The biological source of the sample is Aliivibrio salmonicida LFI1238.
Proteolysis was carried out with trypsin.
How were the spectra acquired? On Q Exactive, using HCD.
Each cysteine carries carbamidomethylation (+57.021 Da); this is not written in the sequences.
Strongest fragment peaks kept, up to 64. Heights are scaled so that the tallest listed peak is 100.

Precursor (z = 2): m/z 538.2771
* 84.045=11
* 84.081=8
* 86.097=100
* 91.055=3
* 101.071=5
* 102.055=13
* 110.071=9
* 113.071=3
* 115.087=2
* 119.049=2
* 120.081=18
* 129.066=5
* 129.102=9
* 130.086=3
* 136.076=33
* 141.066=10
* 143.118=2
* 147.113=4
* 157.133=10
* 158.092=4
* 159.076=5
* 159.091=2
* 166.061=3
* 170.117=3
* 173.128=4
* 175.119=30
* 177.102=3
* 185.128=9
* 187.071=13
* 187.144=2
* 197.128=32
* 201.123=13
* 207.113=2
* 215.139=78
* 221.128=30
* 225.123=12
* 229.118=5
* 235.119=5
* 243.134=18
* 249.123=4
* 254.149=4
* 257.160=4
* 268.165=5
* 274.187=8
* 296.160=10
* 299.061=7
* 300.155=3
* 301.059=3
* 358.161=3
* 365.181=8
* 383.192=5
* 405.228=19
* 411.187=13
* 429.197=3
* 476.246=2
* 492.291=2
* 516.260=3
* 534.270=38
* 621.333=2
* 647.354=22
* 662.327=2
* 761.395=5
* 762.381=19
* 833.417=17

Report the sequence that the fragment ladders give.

Given a precursor m/z of 538.2771 and a charge of 2+, the neutral mass equals 1074.540 Da.

y ions: C-terminus first, starting mass water plus a proton (19.018):
y1 175.119: +156.101 = R
y2 274.187: +99.068 = V
y3 405.228: +131.041 = M
y4 534.270: +129.042 = E
y5 647.354: +113.084 = L/I
y6 762.381: +115.027 = D
y7 833.417: +71.036 = A
What is left from the last y ion to MH+: 242.13 = possibly E + L/I, or K + N

b series, N-terminal end first, starting from the mass of a proton (1.007):
b2 243.134: +242.127 = possibly E + L/I, or K + N
b? 429.197: +186.063 = possibly W, or A + D, or E + G

That gives {242.127}ADLEMVR; these steps do not settle the rest. Each L may be isoleucine.

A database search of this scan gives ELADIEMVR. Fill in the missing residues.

Gap 242.127 -> EL (242.127)
Calculated mass 1074.538 Da; observed 1074.540 Da.

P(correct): 99%
Fragment annotation: 86.10 (L/I immonium), 215.14 (a2), 534.27 (y4), 175.12 (y1), 647.35 (y5), 762.38 (y6), 405.23 (y3), 243.13 (b2), 833.42 (y7), 187.07 (internal AD), 102.06 (a1), 411.19 (b4-H2O), 201.12 (internal DI-CO), 225.12 (b2-H2O), 84.05 (E-H2O immonium), 157.13 (internal LA-CO), 296.16 (b3-H2O), 185.13 (internal LA), 274.19 (y2), 159.08 (internal AD-CO), 229.12 (internal DI), 257.16 (y2-NH3), 158.09 (y1-NH3), 300.16 (internal LAD), 516.26 (y4-H2O), 429.20 (b4), 358.16 (internal DIE)